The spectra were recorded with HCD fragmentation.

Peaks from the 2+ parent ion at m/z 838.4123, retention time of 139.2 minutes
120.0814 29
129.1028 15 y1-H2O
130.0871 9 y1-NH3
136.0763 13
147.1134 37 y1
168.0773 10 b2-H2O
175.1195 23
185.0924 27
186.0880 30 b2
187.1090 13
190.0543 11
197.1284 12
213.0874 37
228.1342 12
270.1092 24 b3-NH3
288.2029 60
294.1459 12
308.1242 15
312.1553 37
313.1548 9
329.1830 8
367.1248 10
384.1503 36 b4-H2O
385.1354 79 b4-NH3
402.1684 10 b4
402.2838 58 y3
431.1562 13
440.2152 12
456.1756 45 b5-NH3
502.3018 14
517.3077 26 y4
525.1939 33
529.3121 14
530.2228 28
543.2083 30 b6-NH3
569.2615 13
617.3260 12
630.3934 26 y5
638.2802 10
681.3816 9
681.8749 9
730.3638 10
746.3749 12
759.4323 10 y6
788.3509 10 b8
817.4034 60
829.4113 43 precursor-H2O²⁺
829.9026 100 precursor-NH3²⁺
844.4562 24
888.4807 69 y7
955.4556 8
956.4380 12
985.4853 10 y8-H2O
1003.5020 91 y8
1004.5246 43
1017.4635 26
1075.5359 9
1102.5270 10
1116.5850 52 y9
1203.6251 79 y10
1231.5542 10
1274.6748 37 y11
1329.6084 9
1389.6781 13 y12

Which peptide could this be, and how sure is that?
1) QGTDASLDEELDRVK, 0.99

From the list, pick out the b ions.
b2, b4 and b8.

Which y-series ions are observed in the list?
y1, y3, y4, y5, y6, y7, y8, y9, y10, y11 and y12.